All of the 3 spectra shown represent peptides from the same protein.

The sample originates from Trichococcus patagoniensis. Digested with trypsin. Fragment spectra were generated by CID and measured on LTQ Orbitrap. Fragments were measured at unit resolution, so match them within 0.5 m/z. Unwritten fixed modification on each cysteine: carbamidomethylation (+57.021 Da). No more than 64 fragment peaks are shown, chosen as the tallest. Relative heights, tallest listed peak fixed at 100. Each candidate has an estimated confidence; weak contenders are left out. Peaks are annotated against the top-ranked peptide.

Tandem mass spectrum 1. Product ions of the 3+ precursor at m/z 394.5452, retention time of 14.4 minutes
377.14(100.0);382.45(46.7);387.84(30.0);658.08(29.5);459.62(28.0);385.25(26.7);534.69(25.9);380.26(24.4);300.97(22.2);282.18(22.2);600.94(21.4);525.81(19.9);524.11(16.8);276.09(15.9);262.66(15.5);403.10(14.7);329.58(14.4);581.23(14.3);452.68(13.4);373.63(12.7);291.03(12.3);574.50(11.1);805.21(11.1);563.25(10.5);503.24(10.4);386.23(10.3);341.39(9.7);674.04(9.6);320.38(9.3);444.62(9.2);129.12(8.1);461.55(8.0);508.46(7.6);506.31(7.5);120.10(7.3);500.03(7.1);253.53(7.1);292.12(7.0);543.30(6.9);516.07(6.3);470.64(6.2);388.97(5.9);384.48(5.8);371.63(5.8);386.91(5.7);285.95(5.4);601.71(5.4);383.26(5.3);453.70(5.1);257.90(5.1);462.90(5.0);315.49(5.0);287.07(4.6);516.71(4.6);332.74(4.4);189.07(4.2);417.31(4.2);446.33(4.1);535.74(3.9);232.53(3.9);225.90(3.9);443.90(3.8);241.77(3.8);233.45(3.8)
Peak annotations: imm. F (120.10), y4++ (262.66), y2 (276.09), y5-H2O++ (282.18), y5++ (291.03), b5++ (300.97), b6++ (329.58), y6++ (341.39), y3 (377.14), b7++ (403.10), b8-H2O++ (444.62), y8++ (470.64), b4 (500.03), y4 (524.11), y9++ (534.69), y5 (581.23), b6 (658.08), b7 (805.21)
First choice: IKEETGFTTR
ID confidence: high
Other possibilities: -

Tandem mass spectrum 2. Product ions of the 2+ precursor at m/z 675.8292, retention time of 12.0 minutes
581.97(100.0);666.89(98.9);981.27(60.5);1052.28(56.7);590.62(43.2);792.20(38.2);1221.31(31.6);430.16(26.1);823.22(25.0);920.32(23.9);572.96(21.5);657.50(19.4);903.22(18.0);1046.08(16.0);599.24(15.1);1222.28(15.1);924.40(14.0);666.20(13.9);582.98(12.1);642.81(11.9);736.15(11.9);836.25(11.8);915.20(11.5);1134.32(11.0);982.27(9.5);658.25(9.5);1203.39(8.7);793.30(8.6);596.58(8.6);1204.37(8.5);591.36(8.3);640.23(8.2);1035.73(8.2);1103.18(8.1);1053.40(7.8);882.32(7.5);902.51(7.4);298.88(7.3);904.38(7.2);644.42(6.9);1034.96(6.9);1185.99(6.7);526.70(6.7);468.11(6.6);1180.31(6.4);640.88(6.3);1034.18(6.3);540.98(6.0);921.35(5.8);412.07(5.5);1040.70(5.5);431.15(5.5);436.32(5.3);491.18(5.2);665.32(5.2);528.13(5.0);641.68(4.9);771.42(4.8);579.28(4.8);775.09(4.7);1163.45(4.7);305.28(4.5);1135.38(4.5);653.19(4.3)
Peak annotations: b3 (298.88), y7++ (412.07), y9++ (491.18), y10++ (526.70), b6 (528.13), y11++ (590.62), y5 (599.24), y12++ (640.23), precursor-H2O++ (666.89), y6 (736.15), y7 (823.22), b9 (915.20), y8 (924.40), y9 (981.27), y9 iso1 (982.27), y10-H2O (1034.18), b10 (1046.08), y10 (1052.28), y10 iso1 (1053.40), b11 (1103.18), y11-NH3 (1163.45), y11 (1180.31)
First choice: AVQAGTSHYMGTK
ID confidence: high
Other possibilities: -

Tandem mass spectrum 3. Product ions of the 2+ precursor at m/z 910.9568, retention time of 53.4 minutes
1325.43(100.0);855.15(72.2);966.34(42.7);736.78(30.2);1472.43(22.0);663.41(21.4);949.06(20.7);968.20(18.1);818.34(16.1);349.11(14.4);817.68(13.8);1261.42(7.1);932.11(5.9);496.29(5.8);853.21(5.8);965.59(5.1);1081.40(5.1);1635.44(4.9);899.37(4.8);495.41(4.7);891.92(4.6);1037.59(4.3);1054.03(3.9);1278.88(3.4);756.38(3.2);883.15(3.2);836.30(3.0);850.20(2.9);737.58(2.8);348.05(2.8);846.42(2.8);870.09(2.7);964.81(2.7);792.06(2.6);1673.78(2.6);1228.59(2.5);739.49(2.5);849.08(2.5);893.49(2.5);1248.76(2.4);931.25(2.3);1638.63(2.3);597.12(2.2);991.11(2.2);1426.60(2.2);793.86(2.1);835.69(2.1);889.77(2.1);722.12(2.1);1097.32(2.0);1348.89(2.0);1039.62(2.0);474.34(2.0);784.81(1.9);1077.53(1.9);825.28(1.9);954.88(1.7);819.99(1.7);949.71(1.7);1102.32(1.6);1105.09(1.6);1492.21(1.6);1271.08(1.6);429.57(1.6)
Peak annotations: b3 (349.11), y11++ (663.41), b6-H2O (722.12), y12++ (736.78), y13++ (818.34), b7-NH3 (836.30), b7 (853.21), y7 (855.15), b8-NH3 (949.06), b8 (966.34), y8 (968.20), y9 (1081.40), y10 (1228.59), b11-H2O (1261.42), y11 (1325.43), b12 (1426.60), y12 (1472.43), y13 (1635.44)
First choice: NAYFPM(+15.99)LIPESFFTK
ID confidence: high
Other possibilities: -

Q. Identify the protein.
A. Proline--tRNA ligase (proS, A0A2T5I971).

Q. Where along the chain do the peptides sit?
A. NAYFPMLIPESFFTK (60-74), AVQAGTSHYMGTK (218-230), IKEETGFTTR (440-449).

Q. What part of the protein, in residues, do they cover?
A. The coverage comes to 38 of 479 residues, or 8%.